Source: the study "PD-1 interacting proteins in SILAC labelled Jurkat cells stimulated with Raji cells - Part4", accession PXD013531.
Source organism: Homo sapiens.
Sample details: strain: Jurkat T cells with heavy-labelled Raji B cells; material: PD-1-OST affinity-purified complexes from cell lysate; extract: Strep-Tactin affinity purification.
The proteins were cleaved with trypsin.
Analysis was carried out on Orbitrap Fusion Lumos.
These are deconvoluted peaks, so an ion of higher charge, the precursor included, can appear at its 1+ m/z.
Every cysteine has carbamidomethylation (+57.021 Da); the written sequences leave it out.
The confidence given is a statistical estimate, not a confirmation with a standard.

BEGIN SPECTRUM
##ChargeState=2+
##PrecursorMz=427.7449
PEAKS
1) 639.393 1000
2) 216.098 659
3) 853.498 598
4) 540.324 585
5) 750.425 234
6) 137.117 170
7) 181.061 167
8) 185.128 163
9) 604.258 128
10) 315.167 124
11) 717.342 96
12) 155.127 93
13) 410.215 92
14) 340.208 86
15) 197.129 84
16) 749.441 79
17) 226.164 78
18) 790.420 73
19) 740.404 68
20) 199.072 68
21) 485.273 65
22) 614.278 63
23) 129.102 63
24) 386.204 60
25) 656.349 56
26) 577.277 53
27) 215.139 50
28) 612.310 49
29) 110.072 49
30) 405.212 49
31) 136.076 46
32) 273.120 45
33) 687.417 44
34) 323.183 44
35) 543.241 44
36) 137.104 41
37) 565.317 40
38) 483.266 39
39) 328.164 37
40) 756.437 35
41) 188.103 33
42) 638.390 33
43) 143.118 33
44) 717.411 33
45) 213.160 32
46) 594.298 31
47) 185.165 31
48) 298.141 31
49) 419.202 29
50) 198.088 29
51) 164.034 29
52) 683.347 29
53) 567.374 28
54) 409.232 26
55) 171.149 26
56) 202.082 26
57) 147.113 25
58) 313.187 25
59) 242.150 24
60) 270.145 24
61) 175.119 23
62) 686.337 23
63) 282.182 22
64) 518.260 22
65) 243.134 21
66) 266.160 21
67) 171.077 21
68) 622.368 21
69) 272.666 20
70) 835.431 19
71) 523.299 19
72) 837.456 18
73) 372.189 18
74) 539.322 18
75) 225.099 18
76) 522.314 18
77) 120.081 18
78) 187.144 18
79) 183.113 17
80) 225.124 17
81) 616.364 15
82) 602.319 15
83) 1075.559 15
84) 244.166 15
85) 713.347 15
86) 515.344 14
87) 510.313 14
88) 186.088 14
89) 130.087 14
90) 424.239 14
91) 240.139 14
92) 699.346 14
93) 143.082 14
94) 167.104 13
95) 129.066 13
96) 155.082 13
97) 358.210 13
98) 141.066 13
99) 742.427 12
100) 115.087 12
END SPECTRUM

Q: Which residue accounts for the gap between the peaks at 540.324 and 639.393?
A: Gap: 99.069 | Match: valine (V) | Residue mass: 99.068

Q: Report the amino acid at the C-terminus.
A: It is lysine (K).

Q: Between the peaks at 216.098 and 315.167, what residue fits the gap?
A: Between the peaks lies a gap of 99.069, matching valine (V), for which the residue mass is 99.068.

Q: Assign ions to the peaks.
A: y1 +K[Label:13C(6)15N(2)] 155.127, y2 +A 226.164, y3 +N 340.208, y5 +IS 540.324, y6 +V 639.393, b2 +SQ 216.098, b3 +V 315.167, y1-H2O 137.117, y3-NH3 323.183, y4-H2O 409.232, y4-NH3 410.215, y5-H2O 522.314, y5-NH3 523.299, y6-NH3 622.368, y7-H2O 749.441, y7-NH3 750.425, b2-H2O 198.088, b2-NH3 199.072, b3-NH3 298.141, a2 188.103, internal VI-CO 185.165, internal NA 186.088, internal SN 202.082, internal VI 213.160, internal SNA 273.120, internal ISNA 386.204

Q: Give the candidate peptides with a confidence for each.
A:
1. SQVISNAK[Label:13C(6)15N(2)], 99%

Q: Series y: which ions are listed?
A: y1, y2, y3, y5 and y6.

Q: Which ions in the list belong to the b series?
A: b2 and b3.

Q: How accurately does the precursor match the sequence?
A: The m/z calculates to 427.7447, so the error is +0.4 ppm.